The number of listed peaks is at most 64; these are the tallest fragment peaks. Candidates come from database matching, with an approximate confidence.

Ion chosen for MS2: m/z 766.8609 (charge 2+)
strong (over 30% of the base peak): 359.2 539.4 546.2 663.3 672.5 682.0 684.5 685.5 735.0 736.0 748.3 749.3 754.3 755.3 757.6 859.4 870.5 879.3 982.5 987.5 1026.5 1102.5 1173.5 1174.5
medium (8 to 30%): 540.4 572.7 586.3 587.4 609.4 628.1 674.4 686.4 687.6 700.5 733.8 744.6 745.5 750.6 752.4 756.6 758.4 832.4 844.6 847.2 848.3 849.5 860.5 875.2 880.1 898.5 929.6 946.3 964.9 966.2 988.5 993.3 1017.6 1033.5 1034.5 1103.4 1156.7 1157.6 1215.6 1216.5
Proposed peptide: LGM[+15.9949]IDGASYSMLMK
ID confidence: fairly confident, 90%
Mods: oxidation on M3
Monoisotopic mass: 1531.7085 Da
Precursor mass error: -0.8 ppm
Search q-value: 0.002
Ions assigned: parent-H2O^2 757.6; y10 1102.5; y9 987.5; y12^2 682.0; y7 859.4; b5 546.2; y11 1215.6; y9 isotope 988.5; y10 isotope 1103.4; b7 674.4; y11 isotope 1216.5; y5 609.4; y7 isotope 860.5; b10-H2O 993.3

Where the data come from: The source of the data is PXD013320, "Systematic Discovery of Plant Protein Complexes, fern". The sample material stems from Ceratopteris richardii. The sample: run type: fraction series; material: frond extract; extract: native extract, size exclusion chromatography. Protease: trypsin. MS instrument: Orbitrap Fusion. Fragment masses are of low resolution, good to about 0.5 m/z.